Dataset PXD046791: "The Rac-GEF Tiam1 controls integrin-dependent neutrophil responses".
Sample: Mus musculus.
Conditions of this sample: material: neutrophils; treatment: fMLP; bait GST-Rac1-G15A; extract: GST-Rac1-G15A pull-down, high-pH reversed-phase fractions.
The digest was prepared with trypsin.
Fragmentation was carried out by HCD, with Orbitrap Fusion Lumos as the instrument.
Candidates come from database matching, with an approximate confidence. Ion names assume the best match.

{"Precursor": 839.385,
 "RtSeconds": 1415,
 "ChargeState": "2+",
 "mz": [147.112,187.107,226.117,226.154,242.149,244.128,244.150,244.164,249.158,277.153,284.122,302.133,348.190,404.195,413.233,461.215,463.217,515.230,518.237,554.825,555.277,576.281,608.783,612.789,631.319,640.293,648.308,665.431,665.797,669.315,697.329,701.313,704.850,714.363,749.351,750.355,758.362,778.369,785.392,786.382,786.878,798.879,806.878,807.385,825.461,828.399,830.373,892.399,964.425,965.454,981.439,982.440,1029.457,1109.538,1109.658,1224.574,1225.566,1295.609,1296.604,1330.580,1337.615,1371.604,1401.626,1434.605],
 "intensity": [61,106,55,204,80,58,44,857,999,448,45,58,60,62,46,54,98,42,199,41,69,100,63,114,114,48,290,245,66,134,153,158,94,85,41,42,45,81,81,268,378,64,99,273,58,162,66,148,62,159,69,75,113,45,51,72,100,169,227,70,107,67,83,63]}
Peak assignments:
147.112 → y1 +K
244.164 → y2 +P
404.195 → y3 +C(cam)
461.215 → y4 +G
518.237 → y5 +G
631.319 → y6 +L
892.399 → y8 +NM(ox)
1029.457 → y9 +H
515.230 → y9^2
1330.580 → y11 +DK(cm)
665.797 → y11^2
1401.626 → y12 +A
701.313 → y12^2
277.153 → b2 +YI
348.190 → b3 +A
463.217 → b4 +D
786.382 → b6 +K(cm)H
1434.605 → b12
226.154 → y2-H2O
828.399 → y8-CH4SO
965.454 → y9-CH4SO
1337.615 → y12-CH4SO
669.315 → y12-CH4SO^2
249.158 → a2
807.385 → precursor-CH4SO^2
830.373 → precursor-H2O^2
302.133 → internal-DK(cm)
Top hit: YIADK(cm)HNM(ox)LGGC(cam)PK
Conf.: 75%
Lower-ranked matches: anything else, 25%
Neutral mass: 1676.755 Da